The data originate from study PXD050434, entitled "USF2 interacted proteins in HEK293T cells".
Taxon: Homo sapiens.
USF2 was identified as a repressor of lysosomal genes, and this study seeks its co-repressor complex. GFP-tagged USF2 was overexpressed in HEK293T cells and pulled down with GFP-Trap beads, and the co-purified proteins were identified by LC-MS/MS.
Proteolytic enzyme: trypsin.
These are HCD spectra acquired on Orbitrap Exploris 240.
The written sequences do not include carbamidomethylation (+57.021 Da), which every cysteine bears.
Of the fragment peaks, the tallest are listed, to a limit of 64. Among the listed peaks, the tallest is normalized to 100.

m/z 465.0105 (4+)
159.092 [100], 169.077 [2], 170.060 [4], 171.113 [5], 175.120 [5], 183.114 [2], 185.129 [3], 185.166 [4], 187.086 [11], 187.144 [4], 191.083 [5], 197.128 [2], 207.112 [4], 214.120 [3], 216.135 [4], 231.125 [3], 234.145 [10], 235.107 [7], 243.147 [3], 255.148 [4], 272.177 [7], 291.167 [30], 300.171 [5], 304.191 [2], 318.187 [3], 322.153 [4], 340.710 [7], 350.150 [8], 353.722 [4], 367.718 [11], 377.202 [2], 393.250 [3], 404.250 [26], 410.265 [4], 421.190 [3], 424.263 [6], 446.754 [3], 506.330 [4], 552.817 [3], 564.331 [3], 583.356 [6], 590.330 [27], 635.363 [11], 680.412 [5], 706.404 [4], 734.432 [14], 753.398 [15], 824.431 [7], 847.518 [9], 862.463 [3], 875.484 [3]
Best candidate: NKHAIAVIWAYWLGSK (confident)
Molecular formula: C90H133N23O20 | Monoisotopic mass: 1856.0097 Da | Intensity explained: 78% | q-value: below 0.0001 | From protein: Unconventional myosin-Ib (MYO1B, O43795) | Species: Homo sapiens | Precursor neutral mass: 1856.013 Da | Order taken from the database: N1-K2, H3-I5, S15-K16
Peaks accounted for: W immonium 159.092, int. AV 171.113, int. AI 185.129, int. AY-CO 207.112, y2-H2O 216.135, y2 234.145, int. AY 235.107, b2 243.147, int. IW-CO 272.177, y3 291.167, int. IW 300.171, b6²⁺ 318.187, int. YW-CO 322.153, int. YW 350.150, b7²⁺ 367.718, y6²⁺ 377.202, y4 404.250, int. WAY 421.190, b8²⁺ 424.263, b10²⁺ 552.817, b5 564.331, y5 590.330, b6 635.363, b7 734.432, y6 753.398, y7 824.431, b8 847.518